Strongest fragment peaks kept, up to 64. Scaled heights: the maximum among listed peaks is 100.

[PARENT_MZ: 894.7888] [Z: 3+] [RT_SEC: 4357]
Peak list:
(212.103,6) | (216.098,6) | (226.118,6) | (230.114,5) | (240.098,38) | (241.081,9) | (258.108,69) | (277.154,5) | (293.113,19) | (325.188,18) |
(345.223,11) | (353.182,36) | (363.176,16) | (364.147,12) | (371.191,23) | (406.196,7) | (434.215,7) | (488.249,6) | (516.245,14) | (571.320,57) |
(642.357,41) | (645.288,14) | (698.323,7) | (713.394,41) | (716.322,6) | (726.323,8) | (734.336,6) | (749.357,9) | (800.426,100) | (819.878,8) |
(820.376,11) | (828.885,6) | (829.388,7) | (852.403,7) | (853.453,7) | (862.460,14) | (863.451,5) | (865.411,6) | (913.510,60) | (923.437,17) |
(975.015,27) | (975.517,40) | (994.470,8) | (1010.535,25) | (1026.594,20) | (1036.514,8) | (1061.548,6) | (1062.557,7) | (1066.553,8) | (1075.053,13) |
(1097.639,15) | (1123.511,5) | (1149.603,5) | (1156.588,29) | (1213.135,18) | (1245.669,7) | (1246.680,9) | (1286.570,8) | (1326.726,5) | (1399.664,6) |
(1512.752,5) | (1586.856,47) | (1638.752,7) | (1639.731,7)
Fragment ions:
  345.22 y3 +IGR
  571.32 y5 +PE
  642.36 y6 +A
  713.39 y7 +A
  800.43 y8 +S
  913.51 y9 +L
  1026.59 y10 +L
  1097.64 y11 +A
  1326.73 y13 +TQ
  1586.86 y15 +PY
  862.46 y16(2+) +H
  975.02 y18(2+) +PQ
  1010.54 y19(2+) +A
  1075.05 y20(2+) +E
  1156.59 y21(2+) +Y
  1213.14 y22(2+) +I
  258.11 b2 +EQ
  371.19 b3 +I
  734.34 b6 +YEA
  828.89 b14(2+)
  853.45 y16-H2O(2+)
  240.10 b2-H2O
  241.08 b2-NH3
  353.18 b3-H2O
  516.25 b4-H2O
  645.29 b5-H2O
  716.32 b6-H2O
  1638.75 b14-H2O
  1639.73 b14-NH3
  819.88 b14-H2O(2+)
  820.38 b14-NH3(2+)
  230.11 a2
  226.12 internal-PQ
  277.15 internal-IY
  293.11 internal-YE
  363.18 internal-PQH
  406.20 internal-IYE
  434.22 internal-APQH
  829.39 b14(2+)+i
  975.52 y18(2+)+i
Best hit: EQIYEAPQHPYTQALLSAAPEIGR
Chance of being right: 99%
Elemental formula: C120H184N32O38 | Monoisotopic mass: 2681.3449 Da | Intensity explained: 83% | Backbone bonds with an ion: 16 of 23 | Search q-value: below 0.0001 | From protein: Oligopeptide/dipeptide ABC transporter, ATPase subunit (Pden_0235, A1AYK5) | Precursor neutral mass: 2681.345 Da | Order not shown by the fragments: E1-Q2, P7-Q8, P10-Y11, T12-Q13, P20-E21, I22-R24

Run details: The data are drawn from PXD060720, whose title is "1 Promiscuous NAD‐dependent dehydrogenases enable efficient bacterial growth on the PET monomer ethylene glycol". The biological source of the sample is Paracoccus denitrificans SD1. Sample details: material: cells. Protein cleavage by trypsin. These are HCD spectra acquired on Orbitrap Exploris 480.